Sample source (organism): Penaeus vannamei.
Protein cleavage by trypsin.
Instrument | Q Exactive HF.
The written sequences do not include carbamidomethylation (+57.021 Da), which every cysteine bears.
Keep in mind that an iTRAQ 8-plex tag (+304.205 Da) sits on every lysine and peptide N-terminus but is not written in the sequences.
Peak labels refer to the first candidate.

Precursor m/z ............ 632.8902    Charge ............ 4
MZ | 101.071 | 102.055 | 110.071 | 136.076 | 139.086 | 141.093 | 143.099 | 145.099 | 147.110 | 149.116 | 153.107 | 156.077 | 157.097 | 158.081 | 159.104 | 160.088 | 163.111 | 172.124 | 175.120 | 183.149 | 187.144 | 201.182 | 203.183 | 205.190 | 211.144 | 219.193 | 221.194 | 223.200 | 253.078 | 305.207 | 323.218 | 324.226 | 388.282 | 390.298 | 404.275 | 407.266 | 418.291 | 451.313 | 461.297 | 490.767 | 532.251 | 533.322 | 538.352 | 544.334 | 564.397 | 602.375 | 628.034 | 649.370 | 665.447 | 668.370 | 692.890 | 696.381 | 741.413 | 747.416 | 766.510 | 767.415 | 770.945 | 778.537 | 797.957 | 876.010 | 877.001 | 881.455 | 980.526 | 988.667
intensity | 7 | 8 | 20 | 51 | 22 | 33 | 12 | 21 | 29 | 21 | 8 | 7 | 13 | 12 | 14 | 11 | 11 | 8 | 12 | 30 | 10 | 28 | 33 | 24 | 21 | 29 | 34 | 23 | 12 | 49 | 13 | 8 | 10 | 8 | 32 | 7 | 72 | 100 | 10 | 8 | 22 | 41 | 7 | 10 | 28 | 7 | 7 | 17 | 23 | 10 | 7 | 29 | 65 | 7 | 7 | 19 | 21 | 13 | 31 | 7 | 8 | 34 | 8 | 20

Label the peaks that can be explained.
451.313 y1; 564.397 y2; 665.447 y3; 778.537 y4; 988.667 y6; 404.275 b1; 533.322 b2; 696.381 b3; 767.415 b4; 881.455 b5; 980.526 b6; 770.945 b8(2+); 876.010 b10(2+); 324.226 y3-18(2+); 766.510 y8-17(2+); 538.352 internal PILTI; 101.071 imm. Q; 102.055 imm. E; 136.076 imm. Y

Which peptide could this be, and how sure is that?
#1 VEYANVQKPILTIK: 99%